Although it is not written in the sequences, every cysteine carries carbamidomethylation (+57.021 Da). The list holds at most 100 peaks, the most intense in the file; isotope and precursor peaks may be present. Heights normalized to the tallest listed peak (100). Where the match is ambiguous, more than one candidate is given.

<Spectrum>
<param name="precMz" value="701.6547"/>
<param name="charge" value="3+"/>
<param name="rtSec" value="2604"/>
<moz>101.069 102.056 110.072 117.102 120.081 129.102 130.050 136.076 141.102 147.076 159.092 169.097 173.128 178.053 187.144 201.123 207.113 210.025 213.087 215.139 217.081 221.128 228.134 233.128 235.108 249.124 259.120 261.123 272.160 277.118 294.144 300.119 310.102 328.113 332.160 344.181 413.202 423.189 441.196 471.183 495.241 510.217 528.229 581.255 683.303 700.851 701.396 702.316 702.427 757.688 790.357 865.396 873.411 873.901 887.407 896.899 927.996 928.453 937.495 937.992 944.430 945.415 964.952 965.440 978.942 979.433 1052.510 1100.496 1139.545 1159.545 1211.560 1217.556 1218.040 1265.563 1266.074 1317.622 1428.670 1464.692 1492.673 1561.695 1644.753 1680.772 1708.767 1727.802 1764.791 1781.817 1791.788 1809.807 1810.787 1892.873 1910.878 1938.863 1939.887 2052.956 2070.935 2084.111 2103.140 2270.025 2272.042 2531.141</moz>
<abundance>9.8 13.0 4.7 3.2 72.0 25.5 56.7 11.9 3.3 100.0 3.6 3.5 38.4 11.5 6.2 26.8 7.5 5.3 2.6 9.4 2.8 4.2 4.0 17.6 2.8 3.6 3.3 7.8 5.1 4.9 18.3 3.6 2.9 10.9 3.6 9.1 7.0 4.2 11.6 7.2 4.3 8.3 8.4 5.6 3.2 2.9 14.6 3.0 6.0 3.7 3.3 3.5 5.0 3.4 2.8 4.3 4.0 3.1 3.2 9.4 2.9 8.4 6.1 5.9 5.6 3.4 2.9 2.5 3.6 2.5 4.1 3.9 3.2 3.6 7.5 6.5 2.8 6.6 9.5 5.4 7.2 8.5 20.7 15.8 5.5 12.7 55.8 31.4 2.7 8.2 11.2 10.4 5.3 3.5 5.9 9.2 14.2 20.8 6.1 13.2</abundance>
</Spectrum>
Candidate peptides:
1) [Gln->pyro-Glu]-QSELSAKM[Oxidation]REWFSETFQ	99%
Mods: cyclisation to pyroglutamate on the N-terminus and oxidation on M8
Elemental formula: C93H135N23O31S
Theoretical neutral mass: 2101.9415 Da
Mass error: +0.4 ppm
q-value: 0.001
Measured neutral mass: 2101.942 Da
Order not fixed by the main ion series: Q1-E3, A6-E10, W11-F12
Peak annotations: y1 = 147.076, y2 = 294.144, b3 = 328.113, b4 = 441.196, b5 = 528.229, b10 = 1159.545, b12 = 1492.673, b13(2+) = 790.357, b14 = 1708.767, b15 = 1809.807, b16(2+) = 978.942, y1-17 = 130.050, y2-17 = 277.118, y9-18 = 1211.560, y13-18 = 1644.753, b3-18 = 310.102, b4-18 = 423.189, b5-18 = 510.217, b6-18 = 581.255, b13-18 = 1561.695, b15-18 = 1791.788, b15-17(2+) = 896.899, b16-64 = 1892.873, b16-18 = 1938.863, a3 = 300.119, a4 = 413.202, a12 = 1464.692, a14 = 1680.772, a15 = 1781.817, internal LS-28 = 173.128, internal LS = 201.123, internal FS-28 = 207.113, internal SE = 217.081, internal TF-28 = 221.128, internal FS = 235.108, internal TF = 249.124, internal LSA = 272.160, Imm-E = 102.056, Imm-F = 120.081, Imm-W = 159.092

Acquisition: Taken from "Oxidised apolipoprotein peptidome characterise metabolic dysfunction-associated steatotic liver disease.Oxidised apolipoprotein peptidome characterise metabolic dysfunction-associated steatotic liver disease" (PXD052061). Sample origin: Homo sapiens. Sample details: material: serum. Protease digestion: not performed. MS instrument: Q Exactive.